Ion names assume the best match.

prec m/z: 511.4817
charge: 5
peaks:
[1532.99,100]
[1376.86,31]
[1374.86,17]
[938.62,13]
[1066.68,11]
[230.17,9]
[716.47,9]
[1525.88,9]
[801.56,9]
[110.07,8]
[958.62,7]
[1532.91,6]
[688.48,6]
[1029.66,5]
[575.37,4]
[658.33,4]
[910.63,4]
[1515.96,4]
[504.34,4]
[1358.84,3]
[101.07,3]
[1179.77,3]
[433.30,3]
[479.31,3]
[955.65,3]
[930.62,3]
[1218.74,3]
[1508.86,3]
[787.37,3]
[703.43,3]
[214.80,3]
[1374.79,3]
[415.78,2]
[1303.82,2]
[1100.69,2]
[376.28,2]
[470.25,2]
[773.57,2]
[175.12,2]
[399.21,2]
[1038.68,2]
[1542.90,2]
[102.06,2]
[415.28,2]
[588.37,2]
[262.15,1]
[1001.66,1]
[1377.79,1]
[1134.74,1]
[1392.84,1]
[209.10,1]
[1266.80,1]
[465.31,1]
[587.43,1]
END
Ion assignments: y1 (175.12); y2 (262.15); y3 (399.21); y4 (470.25); y6 (658.33); y7 (787.37); b2 (688.48); b3 (801.56); b4 (938.62); b5 (1066.68); b6 (1179.77); b7 (1266.80); b10 (1525.88); b9-H2O (1392.84); b10-NH3 (1508.86); a3 (773.57); a4 (910.63); a5 (1038.68); immonium Q (101.07); immonium E (102.06); immonium H (110.07); whole tag (230.17)
Possible peptides:
- (tmt)-TK(tmt)LHQLSGSDQLESTAHSR (99%)
Modifications: a TMT 6/10/11-plex tag on the N-terminus and a TMT 6/10/11-plex tag on K2 | Elemental formula: C102[13C]8H183N31[15N]2O36 | Theoretical neutral mass: 2552.3713 Da | Error: +0.3 ppm | Share of listed intensity explained: 30% | Bonds covered: 13 of 18 | Measured neutral mass: 2552.372 Da

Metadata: The sample is from Homo sapiens. Sample details: strain: iPSC line with NKX2-1 GFP and SFTPC tdTomato reporters; material: iPSC-derived alveolar epithelial type 2 cells; genotype: doxycycline-inducible KRAS G12D in AAVS1; extract: whole proteome; tmt mix: doxycycline vs vehicle. Digestion: trypsin. Instrument of acquisition: Q Exactive HF-X. Fragment peaks have been charge-reduced to 1+ wherever their charge could be determined.